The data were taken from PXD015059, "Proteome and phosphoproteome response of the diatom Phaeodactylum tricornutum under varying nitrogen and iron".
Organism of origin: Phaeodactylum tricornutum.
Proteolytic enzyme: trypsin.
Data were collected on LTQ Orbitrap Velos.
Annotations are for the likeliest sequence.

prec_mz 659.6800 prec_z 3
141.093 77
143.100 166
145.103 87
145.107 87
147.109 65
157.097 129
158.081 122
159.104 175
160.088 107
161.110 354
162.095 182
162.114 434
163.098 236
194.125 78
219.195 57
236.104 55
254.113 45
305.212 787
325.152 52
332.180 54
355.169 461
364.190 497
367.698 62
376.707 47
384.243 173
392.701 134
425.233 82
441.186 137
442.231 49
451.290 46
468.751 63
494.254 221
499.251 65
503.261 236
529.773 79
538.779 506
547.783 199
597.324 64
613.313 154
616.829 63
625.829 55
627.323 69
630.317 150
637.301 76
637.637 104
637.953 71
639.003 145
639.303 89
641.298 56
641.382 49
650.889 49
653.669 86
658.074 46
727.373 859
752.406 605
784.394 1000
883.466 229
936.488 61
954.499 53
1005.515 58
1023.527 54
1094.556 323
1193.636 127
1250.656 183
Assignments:
630.317: y6
727.373: y7 +P
364.190: y7++
784.394: y8 +G
392.701: y8++
883.466: y9 +V
442.231: y9++
954.499: y10 +A
613.313: y13++ +PSS
752.406: b5
936.488: b7 +PS
1023.527: b8 +S
1094.556: b9 +A
1193.636: b10 +V
1250.656: b11 +G
468.751: y10-H2O++
1005.515: b8-H2O
653.669: prec-H2O+++
157.097: internal VG
499.251: internal PSSAVG
305.212: cleaved tag
Putative peptide: [+304.2054]-TSTSAPSSAVGPPSEAAR
Est. probability: 0.90
Could also be: none in contention
Mods: an iTRAQ 8-plex tag on the N-terminus | Elemental formula: C75[13C]7H137N24[15N]O31 | Calculated monoisotopic mass: 1976.0118 Da | Source protein: Arf-GAP domain-containing protein (PHATRDRAFT_21791, B7G4D3) | Taxon: Phaeodactylum tricornutum | Stretches of unproven order: T1-A5, P6-S7, P13-R18